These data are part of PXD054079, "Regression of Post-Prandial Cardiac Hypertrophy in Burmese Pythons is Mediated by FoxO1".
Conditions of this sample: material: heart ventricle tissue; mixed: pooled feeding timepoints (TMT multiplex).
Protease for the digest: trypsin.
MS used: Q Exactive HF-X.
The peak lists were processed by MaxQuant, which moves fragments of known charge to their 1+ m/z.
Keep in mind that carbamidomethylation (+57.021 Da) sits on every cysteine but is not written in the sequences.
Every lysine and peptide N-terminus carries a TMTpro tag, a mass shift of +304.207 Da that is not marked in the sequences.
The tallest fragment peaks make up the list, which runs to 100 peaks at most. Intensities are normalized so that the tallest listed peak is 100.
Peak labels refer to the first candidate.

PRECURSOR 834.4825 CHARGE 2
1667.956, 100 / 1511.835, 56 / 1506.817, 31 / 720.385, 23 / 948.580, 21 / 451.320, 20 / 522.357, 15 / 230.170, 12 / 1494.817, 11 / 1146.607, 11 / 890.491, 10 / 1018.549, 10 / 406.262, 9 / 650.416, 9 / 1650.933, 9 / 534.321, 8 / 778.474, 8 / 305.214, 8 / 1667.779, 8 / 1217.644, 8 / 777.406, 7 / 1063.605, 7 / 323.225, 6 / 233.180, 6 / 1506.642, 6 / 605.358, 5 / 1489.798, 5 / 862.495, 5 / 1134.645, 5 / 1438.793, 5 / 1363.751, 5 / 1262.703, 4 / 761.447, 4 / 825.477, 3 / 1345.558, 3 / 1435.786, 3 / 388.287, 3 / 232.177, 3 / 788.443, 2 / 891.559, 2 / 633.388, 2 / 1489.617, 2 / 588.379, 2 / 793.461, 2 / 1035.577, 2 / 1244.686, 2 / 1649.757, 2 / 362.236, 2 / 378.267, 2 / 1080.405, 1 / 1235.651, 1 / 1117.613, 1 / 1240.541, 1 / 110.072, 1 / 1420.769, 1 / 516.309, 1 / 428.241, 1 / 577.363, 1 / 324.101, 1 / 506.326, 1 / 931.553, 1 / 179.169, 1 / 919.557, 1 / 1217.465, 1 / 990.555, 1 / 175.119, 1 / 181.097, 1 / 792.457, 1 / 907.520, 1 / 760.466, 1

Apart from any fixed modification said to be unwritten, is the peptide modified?
The answer is no.

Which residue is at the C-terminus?
Lysine, symbol K.

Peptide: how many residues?
10 amino acid residues.

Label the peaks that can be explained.
* 451.320 = y1+ +K
* 522.357 = y2+ +A
* 650.416 = y3+ +Q
* 778.474 = y4+ +Q
* 891.559 = y5+ +L
* 948.580 = y6+ +G
* 1063.605 = y7+ +D
* 1134.645 = y8+ +A
* 1262.703 = y9+ +Q
* 406.262 = b1+ +T
* 534.321 = b2+ +Q
* 605.358 = b3+ +A
* 720.385 = b4+ +D
* 777.406 = b5+ +G
* 890.491 = b6+ +L
* 1018.549 = b7+ +Q
* 1146.607 = b8+ +Q
* 1217.644 = b9+ +A
* 633.388 = y3-NH3+
* 760.466 = y4-H2O+
* 761.447 = y4-NH3+
* 931.553 = y6-NH3+
* 1117.613 = y8-NH3+
* 1244.686 = y9-H2O+
* 516.309 = b2-H2O+
* 378.267 = a1+
* 506.326 = a2+
* 577.363 = a3+
* 862.495 = a6+
* 990.555 = a7+
* 825.477 = precursor-H2O++
* 1667.956 = precursor+
* 305.214 = intact tag

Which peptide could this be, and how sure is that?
{"TQADGLQQAK": "confident"}

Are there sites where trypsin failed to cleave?
No site was missed.

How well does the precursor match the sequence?
The error is +0.3 ppm, given a calculated m/z of 834.4822.

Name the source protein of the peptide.
Protein cereblon (CRBN, A0A9F2WLR1), residues 142 to 151.